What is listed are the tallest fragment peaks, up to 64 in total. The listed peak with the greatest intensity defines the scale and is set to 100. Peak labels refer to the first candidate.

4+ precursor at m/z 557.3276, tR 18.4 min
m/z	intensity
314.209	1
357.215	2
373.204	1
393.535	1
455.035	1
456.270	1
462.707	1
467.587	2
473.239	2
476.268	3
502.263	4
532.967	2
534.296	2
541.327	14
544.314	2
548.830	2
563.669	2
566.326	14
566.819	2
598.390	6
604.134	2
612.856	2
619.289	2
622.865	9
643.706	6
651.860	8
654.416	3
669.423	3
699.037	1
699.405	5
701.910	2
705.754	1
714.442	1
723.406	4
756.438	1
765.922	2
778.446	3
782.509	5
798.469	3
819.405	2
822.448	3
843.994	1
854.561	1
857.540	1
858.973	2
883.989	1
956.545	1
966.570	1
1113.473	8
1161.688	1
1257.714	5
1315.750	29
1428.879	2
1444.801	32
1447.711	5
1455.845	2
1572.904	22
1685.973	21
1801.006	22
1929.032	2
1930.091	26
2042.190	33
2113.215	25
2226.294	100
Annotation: {"566.326": "y9(2+)", "622.865": "y10(2+) +I", "1315.750": "y11 +A", "1444.801": "y12 +E", "1572.904": "y13 +K", "1685.973": "y14 +I", "1801.006": "y15 +D", "643.706": "y16(3+) +K", "2042.190": "y17 +I", "2113.215": "y18 +A", "541.327": "b5", "654.416": "b6 +I", "782.509": "b7 +K", "456.270": "b8(2+) +E", "612.856": "b11(2+) +AIE", "778.446": "y13-NH3(2+)", "956.545": "y16-NH3(2+)", "2226.294": "precursor", "357.215": "int IKD", "566.819": "y9(2+) M+1"}
Putative peptide: LAIKDIKEAIEEVKTRTIR
ID confidence: 99%
Mods: none
Molecular formula: C98H176N28O30
Calculated mass: 2225.3107 Da
Error: -13.2 ppm
Explained intensity: 72%
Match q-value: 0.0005
Protein: Amyloid-beta A4 precursor protein-binding family A member 1 (Apba1, O35430)
Protein positions: 350-368
Species: Rattus norvegicus
Order taken from the database: E12-R19

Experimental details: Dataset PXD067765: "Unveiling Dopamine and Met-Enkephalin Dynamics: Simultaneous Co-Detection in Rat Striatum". Organism of origin: Rattus norvegicus. Released neuropeptides captured on C18 microbeads placed on striatal slices, eluted and analysed by nanoLC-nanoESI-TIMS-MS/MS on a Bruker timsTOF Pro 2. No protease was used to prepare these peptides. Mass spectrometer used: timsTOF Pro 2.